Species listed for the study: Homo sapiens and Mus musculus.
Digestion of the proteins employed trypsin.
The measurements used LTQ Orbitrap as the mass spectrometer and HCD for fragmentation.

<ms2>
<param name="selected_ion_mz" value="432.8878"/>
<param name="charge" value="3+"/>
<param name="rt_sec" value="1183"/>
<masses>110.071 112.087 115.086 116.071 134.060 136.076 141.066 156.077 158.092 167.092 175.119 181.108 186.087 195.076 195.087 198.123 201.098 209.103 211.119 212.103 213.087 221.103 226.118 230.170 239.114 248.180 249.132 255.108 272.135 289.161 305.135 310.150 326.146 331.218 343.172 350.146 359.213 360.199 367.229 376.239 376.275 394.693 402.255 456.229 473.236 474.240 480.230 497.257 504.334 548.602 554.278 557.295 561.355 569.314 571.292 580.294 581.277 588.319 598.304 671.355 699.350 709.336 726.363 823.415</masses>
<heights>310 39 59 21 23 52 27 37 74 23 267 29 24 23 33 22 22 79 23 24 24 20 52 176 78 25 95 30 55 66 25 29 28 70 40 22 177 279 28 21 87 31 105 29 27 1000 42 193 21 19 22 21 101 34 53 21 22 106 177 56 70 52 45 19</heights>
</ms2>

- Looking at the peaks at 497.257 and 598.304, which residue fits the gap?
  The gap comes to 101.047. The residue that fits is threonine (T), residue mass 101.048.

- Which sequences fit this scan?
  * (tmt)-EDPQTHANR (high, 99%)

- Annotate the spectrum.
  110.07 -> imm H, 112.09 -> imm R-NH3, 158.09 -> y1-NH3, 175.12 -> y1, 181.11 -> internal HA-CO, 186.09 -> internal AN, 198.12 -> internal PQ-CO, 209.10 -> internal HA, 211.12 -> internal TH-CO, 213.09 -> internal DP, 221.10 -> internal TH-H2O, 226.12 -> internal PQ, 230.17 -> cleaved tag, 239.11 -> internal TH, 249.13 -> y4²⁺, 272.14 -> y2-NH3, 289.16 -> y2, 310.15 -> internal THA, 331.22 -> a1, 343.17 -> y3-NH3, 359.21 -> b1, 360.20 -> y3, 456.23 -> b2-H2O, 474.24 -> b2, 480.23 -> y4-NH3, 497.26 -> y4, 571.29 -> b3, 580.29 -> y5-H2O, 581.28 -> y5-NH3, 598.30 -> y5, 671.36 -> a4, 699.35 -> b4, 709.34 -> y6-NH3, 726.36 -> y6, 823.42 -> y7

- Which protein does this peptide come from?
  Heat shock protein HSP 90-alpha (HSP90AA1, P07900, Homo sapiens), residues 679 to 687 (not unique: other genes encoding it, 1).

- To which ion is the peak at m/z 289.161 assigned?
  The signal at m/z 289.161 corresponds to y2, namely the last 2 residues (NR), charge 1+.

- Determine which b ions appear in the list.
  b1, b2, b3 and b4.

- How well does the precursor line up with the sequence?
  The m/z calculates to 432.8880, so the error is -0.4 ppm.